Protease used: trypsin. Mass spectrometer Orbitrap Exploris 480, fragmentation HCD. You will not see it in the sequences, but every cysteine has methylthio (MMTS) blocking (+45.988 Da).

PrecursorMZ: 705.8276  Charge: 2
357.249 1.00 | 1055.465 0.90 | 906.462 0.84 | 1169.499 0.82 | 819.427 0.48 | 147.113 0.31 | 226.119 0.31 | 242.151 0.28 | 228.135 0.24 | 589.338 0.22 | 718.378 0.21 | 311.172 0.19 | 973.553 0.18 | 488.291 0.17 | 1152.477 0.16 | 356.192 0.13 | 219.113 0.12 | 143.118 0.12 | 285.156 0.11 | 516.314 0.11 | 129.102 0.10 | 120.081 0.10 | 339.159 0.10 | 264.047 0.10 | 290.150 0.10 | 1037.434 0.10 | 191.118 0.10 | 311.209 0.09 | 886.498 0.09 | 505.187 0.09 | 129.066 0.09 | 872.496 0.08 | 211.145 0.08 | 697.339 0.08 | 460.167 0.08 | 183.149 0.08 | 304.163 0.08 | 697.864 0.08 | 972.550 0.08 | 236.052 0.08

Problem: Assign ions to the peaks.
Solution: y3+ 357.249 | y9+ 1055.465 | y8+ 906.462 | y10+ 1169.499 | y7+ 819.427 | y1+ 147.113 | b3+ 242.151 | internal LN 228.135 | y5+ 589.338 | y6+ 718.378 | y4+ 488.291 | y10-NH3+ 1152.477 | b4+ 356.192 | internal GLN 285.156 | y1-H2O+ 129.102 | internal NC 264.047 | y9-H2O+ 1037.434 | b5+ 505.187 | b2+ 129.066 | internal PI 211.145 | internal PI-CO 183.149 | internal NC-CO 236.052

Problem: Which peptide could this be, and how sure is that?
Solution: AGLNCSTETMPIK
Match confidence: very strong

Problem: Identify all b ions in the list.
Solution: b2, b3, b4 and b5.

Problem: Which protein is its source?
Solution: Eukaryotic translation initiation factor 2 subunit 1 (Eif2s1, P68101), residues 214 to 226.

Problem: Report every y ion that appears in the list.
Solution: y1, y3, y4, y5, y6, y7, y8, y9 and y10.

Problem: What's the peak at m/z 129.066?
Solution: mz=129.066; ion=b2+; description=the first 2 residues (AG), charge 1+